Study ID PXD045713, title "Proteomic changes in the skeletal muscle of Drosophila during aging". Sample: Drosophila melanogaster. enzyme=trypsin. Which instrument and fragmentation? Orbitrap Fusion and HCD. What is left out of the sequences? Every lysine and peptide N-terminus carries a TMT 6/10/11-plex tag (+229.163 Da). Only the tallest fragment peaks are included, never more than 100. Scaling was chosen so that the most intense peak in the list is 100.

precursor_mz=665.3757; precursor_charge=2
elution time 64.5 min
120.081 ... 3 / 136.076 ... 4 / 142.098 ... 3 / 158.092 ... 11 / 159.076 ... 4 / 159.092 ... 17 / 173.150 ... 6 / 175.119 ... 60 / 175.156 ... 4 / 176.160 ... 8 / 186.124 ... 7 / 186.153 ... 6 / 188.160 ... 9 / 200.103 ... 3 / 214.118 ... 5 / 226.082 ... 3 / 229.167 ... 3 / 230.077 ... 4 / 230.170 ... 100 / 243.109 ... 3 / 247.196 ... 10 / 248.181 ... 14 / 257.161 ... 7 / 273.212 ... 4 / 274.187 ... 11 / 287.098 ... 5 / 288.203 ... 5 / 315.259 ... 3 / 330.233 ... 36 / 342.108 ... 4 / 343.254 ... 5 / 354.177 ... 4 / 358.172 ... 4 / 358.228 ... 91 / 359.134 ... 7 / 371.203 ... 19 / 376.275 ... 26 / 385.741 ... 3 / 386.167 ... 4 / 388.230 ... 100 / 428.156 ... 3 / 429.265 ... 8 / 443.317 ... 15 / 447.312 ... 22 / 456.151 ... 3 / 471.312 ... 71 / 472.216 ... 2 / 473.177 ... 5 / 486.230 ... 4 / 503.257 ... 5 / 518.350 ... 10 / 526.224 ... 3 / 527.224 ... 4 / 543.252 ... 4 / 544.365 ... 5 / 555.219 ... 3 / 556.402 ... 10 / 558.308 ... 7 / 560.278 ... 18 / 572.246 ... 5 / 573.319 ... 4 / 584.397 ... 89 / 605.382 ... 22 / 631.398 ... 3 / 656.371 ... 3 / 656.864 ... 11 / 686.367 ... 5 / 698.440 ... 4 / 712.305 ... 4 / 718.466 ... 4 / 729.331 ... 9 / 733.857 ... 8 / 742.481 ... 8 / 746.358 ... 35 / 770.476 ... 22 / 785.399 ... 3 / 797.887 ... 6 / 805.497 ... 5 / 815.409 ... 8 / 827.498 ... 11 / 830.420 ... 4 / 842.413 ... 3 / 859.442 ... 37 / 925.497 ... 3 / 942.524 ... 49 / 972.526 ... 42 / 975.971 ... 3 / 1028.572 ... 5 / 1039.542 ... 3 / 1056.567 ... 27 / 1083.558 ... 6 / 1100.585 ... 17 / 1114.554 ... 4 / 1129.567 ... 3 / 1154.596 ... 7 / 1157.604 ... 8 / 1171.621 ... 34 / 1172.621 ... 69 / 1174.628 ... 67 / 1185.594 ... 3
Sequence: QLLWGDNVR (prob. 99%)
Chemical formula: C57[13C]4H97N16[15N]O16; Theoretical neutral mass: 1328.7404 Da; Mass error: -2.7 ppm; Share of listed intensity explained: 66%; Bond coverage: 8 of 8; Source protein: Ubiquitin carboxyl-terminal hydrolase MINDY-3 homolog (mindy3, Q9VWN5); Residues: 102-110; Protein's organism: Drosophila melanogaster; Residues the ladder does not order: none
Matched peaks: y1-NH3 at 158.092 | imm W at 159.092 | y1 at 175.119 | int NV-CO at 186.124 | int NV at 214.118 | int DN at 230.077 | tag ion at 230.170 | y2-NH3 at 257.161 | y2 at 274.187 | int GDN at 287.098 | a1 at 330.233 | b1 at 358.228 | int WGD at 359.134 | y3-NH3 at 371.203 | int GDNV at 386.167 | y3 at 388.230 | a2 at 443.317 | b2 at 471.312 | int LWGD at 472.216 | int WGDN at 473.177 | y4-NH3 at 486.230 | y4 at 503.257 | y5-NH3 at 543.252 | a3 at 556.402 | y5 at 560.278 | b3 at 584.397 | parent-H2O²⁺ at 656.371 | parent-NH3²⁺ at 656.864 | y6-NH3 at 729.331 | a4 at 742.481 | y6 at 746.358 | b4 at 770.476 | b5 at 827.498 | y7-NH3 at 842.413 | y7 at 859.442 | b6-NH3 at 925.497 | b6 at 942.524 | y8 at 972.526 | a7 at 1028.572 | b7-NH3 at 1039.542 | b7 at 1056.567